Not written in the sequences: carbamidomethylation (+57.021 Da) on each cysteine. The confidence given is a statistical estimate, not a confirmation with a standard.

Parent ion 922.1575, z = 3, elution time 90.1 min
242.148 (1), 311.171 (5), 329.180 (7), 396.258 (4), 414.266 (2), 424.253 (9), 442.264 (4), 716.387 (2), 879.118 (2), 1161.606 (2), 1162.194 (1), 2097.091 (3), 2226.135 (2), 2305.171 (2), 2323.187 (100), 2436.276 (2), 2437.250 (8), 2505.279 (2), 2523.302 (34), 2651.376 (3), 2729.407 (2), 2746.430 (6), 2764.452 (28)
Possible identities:
1. LQSIPEINEQLEHLYLQVNEINK | 0.90
Modifications: none | Mass error: +2.3 ppm | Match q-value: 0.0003
Peak identities: b(2)+ (242.148), b(3)-H2O+ (311.171), b(3)+ (329.180), b(4)-H2O+ (424.253), b(4)+ (442.264), y(6)+ (716.387), y(17)+ (2097.091), y(18)+ (2226.135), y(19)-H2O+ (2305.171), y(19)+ (2323.187), y(20)+ (2436.276), y(21)-H2O+ (2505.279), y(21)+ (2523.302), y(22)+ (2651.376), precursor+ (2764.452)

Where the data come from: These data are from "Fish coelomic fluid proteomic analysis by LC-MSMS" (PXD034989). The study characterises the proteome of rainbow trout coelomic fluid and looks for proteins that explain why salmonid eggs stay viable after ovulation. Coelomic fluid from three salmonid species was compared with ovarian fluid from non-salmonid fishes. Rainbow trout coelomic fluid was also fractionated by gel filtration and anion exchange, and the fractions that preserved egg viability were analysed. The digesting enzyme was trypsin. Acquisition was done on timsTOF Pro.